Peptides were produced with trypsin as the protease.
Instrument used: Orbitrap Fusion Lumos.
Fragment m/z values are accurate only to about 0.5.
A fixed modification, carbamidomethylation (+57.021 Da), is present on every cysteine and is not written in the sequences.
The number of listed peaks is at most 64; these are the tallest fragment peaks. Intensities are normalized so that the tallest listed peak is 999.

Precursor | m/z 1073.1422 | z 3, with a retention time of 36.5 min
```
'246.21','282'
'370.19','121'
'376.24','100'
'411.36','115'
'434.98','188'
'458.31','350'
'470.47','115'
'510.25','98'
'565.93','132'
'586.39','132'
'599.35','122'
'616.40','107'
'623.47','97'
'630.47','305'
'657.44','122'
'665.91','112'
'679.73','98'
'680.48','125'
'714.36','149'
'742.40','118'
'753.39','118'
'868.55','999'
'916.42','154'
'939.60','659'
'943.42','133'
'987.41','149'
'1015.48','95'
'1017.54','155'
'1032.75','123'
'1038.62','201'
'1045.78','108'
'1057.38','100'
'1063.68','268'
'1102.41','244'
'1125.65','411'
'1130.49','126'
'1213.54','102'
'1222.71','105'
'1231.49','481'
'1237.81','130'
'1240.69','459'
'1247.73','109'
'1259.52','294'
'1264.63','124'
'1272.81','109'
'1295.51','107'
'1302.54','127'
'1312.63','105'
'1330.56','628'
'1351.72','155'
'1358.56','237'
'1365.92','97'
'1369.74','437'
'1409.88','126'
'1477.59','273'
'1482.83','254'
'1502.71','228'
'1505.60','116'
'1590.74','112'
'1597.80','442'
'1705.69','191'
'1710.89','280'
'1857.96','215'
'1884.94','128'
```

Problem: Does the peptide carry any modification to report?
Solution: None to report.

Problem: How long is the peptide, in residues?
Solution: The peptide has 30 residues.

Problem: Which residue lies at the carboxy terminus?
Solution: Arginine, written R.

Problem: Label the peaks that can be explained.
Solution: y8+ 868.55, y9+ 939.60, y25++ 1330.56, y12+ 1240.69, y15+ 1597.80, y13+ 1369.74, y11+ 1125.65, y4+ 458.31, y2+ 246.21, y16+ 1710.89, y14+ 1482.83, y17+ 1857.96, y10+ 1038.62, y8++ 434.98, y13-H2O+ 1351.72, b10+ 1017.54, y5+ 586.39, y23++ 1237.81, y27++ 1409.88, y6+ 657.44, y7-H2O+ 753.39, y9++ 470.47, y24++ 1295.51, y12-H2O+ 1222.71, b29+++ 1015.48

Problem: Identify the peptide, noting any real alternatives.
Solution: MMHSAADSDADEVFLDLEDSVAPNAKPDAR, probability 0.90

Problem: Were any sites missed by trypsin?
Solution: No, none.